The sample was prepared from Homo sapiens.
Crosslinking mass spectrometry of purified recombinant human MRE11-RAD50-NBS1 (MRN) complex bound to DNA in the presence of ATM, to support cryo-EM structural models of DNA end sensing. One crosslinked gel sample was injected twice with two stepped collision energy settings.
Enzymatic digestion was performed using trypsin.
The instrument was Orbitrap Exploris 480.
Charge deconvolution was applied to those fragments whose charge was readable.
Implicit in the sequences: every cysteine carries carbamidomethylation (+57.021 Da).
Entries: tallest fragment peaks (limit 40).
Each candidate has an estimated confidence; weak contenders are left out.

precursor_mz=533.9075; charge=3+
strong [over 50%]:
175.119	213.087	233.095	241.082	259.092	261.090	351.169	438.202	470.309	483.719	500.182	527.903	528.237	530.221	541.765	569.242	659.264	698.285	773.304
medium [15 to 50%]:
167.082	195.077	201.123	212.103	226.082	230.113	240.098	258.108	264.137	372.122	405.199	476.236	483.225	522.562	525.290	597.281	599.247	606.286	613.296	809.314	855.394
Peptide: QEMEVQNQHAKEE (prob. 99%)
PTMs: none
Molecular formula: C64H102N20O26S
Theoretical neutral mass: 1598.6995 Da
Error: +0.7 ppm
Backbone bonds with an ion: 7 of 12
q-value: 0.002
From protein: Nibrin (NBN, O60934)
Species: Homo sapiens
Peptide ends: one end was not made by the enzyme
Stretches of unproven order: Q1-E2, V5-Q6, N7-Q8, K11-E13
Peak annotations: 230.113 = a2+, 233.095 = int EM-CO, 240.098 = b2-H2O+, 241.082 = b2-NH3+, 258.108 = b2+, 259.092 = y2-H2O+, 261.090 = int EM, 372.122 = b3-NH3+, 405.199 = y3+, 476.236 = y4+, 483.225 = y8-H2O++, 483.719 = y8-NH3++, 500.182 = b4-H2O+, 527.903 = parent-H2O+++, 528.237 = parent-H2O+++ isotope, 541.765 = y9++, 597.281 = y10-H2O++, 599.247 = b5-H2O+, 606.286 = y10++, 613.296 = y5+, 855.394 = y7+